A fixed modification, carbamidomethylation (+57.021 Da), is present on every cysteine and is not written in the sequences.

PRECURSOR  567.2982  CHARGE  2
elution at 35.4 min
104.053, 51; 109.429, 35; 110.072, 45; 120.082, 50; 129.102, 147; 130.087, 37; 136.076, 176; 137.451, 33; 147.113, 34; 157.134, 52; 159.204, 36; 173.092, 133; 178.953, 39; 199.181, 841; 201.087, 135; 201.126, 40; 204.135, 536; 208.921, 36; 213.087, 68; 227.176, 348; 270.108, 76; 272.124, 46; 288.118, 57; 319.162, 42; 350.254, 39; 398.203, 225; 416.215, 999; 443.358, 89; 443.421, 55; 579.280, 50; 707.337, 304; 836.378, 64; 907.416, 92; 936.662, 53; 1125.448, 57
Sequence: LLAEAGYPDGK
Assignment confidence: 99%
Modified residues: none
Calculated monoisotopic mass: 1132.5764 Da
Matched intensity: 85%
Cleavages seen: 8 of 10
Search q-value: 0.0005
From protein: Solute-binding protein family 5 domain-containing protein (HMPREF9195_01266, A0AA87NS15)
Position in protein: 362-372
Precursor neutral mass: 1132.582 Da
Identified fragments: 416.215 = y4, 199.181 = a2, 204.135 = y2, 227.176 = b2, 707.337 = y7, 398.203 = y4-18, 136.076 = imm. Y, 129.102 = y1-18, 201.087 = AE internal, 173.092 = AE-28 internal, 907.416 = y9, 270.108 = PDG internal, 213.087 = PD internal, 836.378 = y8, 579.280 = y5, 272.124 = AEA internal, 319.162 = y3, 130.087 = y1-17, 147.113 = y1

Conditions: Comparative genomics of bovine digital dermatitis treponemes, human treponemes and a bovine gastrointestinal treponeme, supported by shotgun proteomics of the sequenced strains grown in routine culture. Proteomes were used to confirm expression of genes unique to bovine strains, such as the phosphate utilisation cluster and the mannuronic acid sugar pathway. Proteins were digested with trypsin. Spectra were acquired on Q Exactive.